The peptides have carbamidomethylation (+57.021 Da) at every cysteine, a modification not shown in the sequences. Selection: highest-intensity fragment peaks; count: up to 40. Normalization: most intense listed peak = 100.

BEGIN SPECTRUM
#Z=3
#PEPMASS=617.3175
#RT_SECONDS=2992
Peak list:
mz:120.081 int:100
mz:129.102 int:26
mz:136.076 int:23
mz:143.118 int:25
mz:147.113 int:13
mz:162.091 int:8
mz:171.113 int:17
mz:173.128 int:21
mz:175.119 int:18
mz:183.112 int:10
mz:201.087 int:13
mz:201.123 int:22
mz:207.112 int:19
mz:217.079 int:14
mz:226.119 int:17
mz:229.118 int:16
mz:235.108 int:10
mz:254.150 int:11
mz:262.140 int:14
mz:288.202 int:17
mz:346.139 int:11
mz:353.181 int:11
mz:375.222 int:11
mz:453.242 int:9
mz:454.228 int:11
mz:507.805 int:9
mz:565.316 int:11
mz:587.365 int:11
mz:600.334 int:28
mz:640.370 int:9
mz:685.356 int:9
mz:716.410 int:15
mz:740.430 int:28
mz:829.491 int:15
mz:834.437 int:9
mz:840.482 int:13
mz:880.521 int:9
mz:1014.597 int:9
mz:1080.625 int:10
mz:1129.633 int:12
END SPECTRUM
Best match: FSETEQNGKLEWLIR
Estimated probability: 0.75
Runners-up: FSEVEENGKLEWLIR via the M+1 peak [0.20]
Neutral mass: 1848.931 Da
Fragment ions (top candidate): 120.081 is Imm-F, 175.119 is y1, 207.112 is a2, 235.108 is b2, 288.202 is y2, 346.139 is b3-H2O, 507.805 is y8++, 587.365 is y4, 716.410 is y5, 829.491 is y6, 1014.597 is y8

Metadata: Proteolysis: trypsin. Instrument: Q Exactive; fragmentation: HCD.